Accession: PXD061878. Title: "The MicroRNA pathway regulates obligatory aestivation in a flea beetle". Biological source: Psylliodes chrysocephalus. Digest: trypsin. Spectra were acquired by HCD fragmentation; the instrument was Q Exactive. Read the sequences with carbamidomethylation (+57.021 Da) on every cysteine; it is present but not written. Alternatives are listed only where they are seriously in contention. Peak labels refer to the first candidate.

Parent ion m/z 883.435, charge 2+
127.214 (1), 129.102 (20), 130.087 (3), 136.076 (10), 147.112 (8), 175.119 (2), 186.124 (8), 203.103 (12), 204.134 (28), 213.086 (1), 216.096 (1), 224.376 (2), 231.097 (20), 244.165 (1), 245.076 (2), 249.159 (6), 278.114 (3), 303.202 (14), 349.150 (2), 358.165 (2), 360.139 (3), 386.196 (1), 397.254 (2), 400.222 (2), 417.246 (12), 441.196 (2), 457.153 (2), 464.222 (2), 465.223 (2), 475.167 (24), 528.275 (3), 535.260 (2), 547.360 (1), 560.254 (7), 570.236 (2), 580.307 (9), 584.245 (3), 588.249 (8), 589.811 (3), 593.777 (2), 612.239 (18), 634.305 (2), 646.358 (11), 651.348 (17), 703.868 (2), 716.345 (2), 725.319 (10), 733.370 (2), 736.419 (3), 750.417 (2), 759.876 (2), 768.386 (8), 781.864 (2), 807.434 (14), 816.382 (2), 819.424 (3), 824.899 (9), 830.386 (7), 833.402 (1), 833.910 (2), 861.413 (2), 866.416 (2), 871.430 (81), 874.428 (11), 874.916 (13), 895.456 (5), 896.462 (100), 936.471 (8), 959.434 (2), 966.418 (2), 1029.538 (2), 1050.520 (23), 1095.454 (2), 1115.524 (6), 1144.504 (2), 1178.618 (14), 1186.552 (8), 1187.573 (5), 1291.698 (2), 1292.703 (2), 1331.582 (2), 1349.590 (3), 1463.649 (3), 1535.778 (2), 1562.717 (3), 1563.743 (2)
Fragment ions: 147.112 y1 +K, 204.134 y2 +G, 303.202 y3 +V, 417.246 y4 +N, 580.307 y5 +Y, 651.348 y6 +A, 750.417 y7 +V, 807.434 y8 +G, 936.471 y9 +E, 1050.520 y10 +N, 1178.618 y11 +K, 589.811 y11++, 1291.698 y12 +L, 646.358 y12++, 703.868 y13++ +D, 1535.778 y14 +E, 768.386 y14++, 231.097 b2 +TE, 360.139 b3 +E, 475.167 b4 +D, 588.249 b5 +L, 716.345 b6 +K, 830.386 b7 +N, 959.434 b8 +E, 1115.524 b10 +GV, 1186.552 b11 +A, 593.777 b11++, 1463.649 b13 +YN, 1562.717 b14 +V, 781.864 b14++, 129.102 y1-H2O, 130.087 y1-NH3, 186.124 y2-H2O, 400.222 y4-NH3, 759.876 y14-NH3++, 213.086 b2-H2O, 457.153 b4-H2O, 570.236 b5-H2O, 203.103 a2, 560.254 a5, 874.428 prec-H2O++, 874.916 prec-NH3++, 245.076 ED internal, 278.114 YN internal, 349.150 AYN internal, 136.076 imm. Y, 1292.703 y12 isotope
Suggested sequence: TEEDLKNEGVAYNVGK
Est. probability: 0.99
Formula: C75H120N20O29
Explained intensity: 56%
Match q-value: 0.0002
Taxon: Psylliodes chrysocephalus
Observed mass: 1764.855 Da
Stretches of unproven order: T1-E2